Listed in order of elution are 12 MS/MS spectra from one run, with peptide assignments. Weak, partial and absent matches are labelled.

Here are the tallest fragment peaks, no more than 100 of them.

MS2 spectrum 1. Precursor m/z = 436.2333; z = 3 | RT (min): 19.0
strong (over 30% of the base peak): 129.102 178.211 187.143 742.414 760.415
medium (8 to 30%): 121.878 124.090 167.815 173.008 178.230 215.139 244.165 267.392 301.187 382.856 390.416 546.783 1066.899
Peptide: unassigned

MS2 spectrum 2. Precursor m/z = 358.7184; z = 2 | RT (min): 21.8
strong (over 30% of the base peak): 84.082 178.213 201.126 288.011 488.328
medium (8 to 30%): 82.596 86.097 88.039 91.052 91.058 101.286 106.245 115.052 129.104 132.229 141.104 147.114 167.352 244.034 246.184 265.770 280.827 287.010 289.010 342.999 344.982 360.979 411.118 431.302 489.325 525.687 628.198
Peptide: unassigned

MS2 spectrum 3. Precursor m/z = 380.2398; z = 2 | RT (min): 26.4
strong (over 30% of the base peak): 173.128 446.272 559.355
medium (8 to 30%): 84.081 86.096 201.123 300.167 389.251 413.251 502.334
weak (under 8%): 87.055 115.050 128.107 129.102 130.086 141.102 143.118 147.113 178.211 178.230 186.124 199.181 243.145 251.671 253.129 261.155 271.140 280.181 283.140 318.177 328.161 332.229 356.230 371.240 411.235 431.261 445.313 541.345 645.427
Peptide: SILGNKK - toss-up, 55%
Fragment assignments: [(84.08, "immonium K-NH3"), (86.10, "immonium L/I"), (87.06, "immonium N"), (129.10, "y1-H2O"), (130.09, "y1-NH3"), (147.11, "y1"), (173.13, "a2"), (201.12, "b2"), (243.15, "internal NK"), (280.18, "y5^2"), (300.17, "internal GNK"), (371.24, "y3-H2O"), (389.25, "y3"), (413.25, "internal LGNK"), (446.27, "y4"), (559.36, "y5")]

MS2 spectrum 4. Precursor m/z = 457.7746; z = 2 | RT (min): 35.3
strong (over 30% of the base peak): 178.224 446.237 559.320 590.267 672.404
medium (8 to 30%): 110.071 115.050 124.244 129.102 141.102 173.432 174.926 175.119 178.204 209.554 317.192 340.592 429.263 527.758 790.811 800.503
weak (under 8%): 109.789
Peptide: K(gg)LLEAAR - near certain, 98%
Fragment assignments: [(175.12, "y1"), (317.19, "y3"), (446.24, "y4"), (559.32, "y5"), (672.40, "y6")]

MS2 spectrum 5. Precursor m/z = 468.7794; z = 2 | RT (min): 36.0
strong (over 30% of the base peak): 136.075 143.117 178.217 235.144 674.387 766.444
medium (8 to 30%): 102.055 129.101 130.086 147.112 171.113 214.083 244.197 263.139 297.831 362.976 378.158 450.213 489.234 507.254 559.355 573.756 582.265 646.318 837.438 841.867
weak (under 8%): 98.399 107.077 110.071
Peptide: not identified

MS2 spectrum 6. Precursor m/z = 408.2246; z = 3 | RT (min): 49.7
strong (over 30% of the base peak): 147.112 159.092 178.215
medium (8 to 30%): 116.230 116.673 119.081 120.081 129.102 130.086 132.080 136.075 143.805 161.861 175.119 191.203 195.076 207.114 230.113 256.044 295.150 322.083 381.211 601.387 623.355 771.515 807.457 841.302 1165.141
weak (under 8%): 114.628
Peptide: TQWALK(gg)YAK - very likely, 90%
Fragment assignments: [(129.10, "y1-H2O"), (130.09, "y1-NH3"), (136.08, "immonium Y"), (147.11, "y1"), (159.09, "immonium W"), (230.11, "b2"), (381.21, "y3"), (623.36, "y4"), (807.46, "y6")]

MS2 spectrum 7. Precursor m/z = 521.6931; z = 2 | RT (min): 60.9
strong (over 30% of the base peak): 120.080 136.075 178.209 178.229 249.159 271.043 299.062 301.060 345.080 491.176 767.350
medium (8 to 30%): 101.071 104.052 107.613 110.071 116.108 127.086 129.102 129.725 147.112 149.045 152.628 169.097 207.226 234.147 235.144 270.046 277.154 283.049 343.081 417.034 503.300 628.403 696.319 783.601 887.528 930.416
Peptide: no reliable match

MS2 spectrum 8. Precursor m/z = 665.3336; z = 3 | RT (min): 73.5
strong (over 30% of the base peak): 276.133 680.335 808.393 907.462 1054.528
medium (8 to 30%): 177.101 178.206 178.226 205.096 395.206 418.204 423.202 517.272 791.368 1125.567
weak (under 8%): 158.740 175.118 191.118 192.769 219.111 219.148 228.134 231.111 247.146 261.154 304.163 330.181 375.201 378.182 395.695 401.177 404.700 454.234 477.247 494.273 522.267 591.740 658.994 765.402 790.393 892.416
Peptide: unknown

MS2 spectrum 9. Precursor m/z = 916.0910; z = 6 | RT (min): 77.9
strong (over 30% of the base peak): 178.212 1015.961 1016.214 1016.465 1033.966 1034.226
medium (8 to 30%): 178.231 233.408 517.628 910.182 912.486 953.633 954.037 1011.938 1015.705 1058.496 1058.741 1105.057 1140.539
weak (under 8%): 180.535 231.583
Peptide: no reliable match

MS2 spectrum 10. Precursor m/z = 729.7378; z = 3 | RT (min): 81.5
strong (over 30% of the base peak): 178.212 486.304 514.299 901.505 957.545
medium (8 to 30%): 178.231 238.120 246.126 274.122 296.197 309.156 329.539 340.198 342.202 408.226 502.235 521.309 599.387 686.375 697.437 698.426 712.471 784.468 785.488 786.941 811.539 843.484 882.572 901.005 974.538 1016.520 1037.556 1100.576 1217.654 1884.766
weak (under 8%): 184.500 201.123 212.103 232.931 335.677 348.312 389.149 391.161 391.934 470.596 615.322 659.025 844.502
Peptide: unidentified

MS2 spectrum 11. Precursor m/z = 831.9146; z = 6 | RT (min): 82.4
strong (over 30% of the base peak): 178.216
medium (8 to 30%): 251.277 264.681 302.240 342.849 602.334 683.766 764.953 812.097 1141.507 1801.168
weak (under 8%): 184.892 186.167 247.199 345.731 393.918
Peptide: unidentified

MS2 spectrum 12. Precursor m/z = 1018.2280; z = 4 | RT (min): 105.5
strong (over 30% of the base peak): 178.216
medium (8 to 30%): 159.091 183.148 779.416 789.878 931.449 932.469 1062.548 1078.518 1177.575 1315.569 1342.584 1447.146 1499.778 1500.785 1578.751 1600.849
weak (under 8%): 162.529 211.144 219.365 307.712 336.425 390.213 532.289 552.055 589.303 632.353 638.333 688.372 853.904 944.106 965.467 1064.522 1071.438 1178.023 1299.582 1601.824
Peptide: no peptide assigned

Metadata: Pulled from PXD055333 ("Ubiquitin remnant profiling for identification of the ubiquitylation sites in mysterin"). Organism(s): Homo sapiens. Conditions of this sample: strain: HEK293T; material: cells; genotype: mysterin RING finger and ATPase mutant (H4014N/K2426A/K2775A) overexpression; extract: K-ε-GG ubiquitin remnant peptide enrichment. Proteins were proteolysed with trypsin. Fragment spectra were generated by HCD and measured on Orbitrap Fusion Lumos.